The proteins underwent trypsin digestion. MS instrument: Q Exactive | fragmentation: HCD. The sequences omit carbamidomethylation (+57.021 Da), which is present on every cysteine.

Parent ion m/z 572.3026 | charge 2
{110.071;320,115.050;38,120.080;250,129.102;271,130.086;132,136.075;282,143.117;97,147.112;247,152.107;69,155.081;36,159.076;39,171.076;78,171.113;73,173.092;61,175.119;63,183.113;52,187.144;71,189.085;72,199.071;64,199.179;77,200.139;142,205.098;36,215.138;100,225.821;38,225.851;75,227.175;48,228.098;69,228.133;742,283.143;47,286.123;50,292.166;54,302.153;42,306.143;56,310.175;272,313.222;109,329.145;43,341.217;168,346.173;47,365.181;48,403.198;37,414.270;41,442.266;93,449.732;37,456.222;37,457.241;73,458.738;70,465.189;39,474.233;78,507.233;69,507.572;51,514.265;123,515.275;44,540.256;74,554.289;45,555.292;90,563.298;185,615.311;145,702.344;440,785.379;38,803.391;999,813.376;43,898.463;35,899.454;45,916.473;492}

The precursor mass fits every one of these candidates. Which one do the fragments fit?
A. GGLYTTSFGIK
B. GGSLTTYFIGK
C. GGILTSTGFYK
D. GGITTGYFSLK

C, GGILTSTGFYK.

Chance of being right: 0.99
Identified fragments: 147.112 [y1]; 310.175 [y2]; 457.241 [y3]; 514.265 [y4]; 615.311 [y5]; 702.344 [y6]; 803.391 [y7]; 916.473 [y8]; 458.738 [y8(2+)]; 115.050 [b2]; 228.133 [b3]; 341.217 [b4]; 442.266 [b5]; 129.102 [y1-18]; 130.086 [y1-17]; 292.166 [y2-18]; 785.379 [y7-18]; 898.463 [y8-18]; 899.454 [y8-17]; 449.732 [y8-18(2+)]; 200.139 [a3]; 313.222 [a4]; 414.270 [a5]; 563.298 [precursor-18(2+)]; 143.117 [GI-28 internal]; 159.076 [TG internal]; 171.076 [TS-18 internal]; 171.113 [GI internal]; 187.144 [LT-28 internal]; 189.085 [TS internal]; 199.179 [IL-28 internal]; 205.098 [GF internal]; 215.138 [LT internal]; 227.175 [IL internal]; 306.143 [TGF internal]; 120.080 [imm. F]; 136.075 [imm. Y]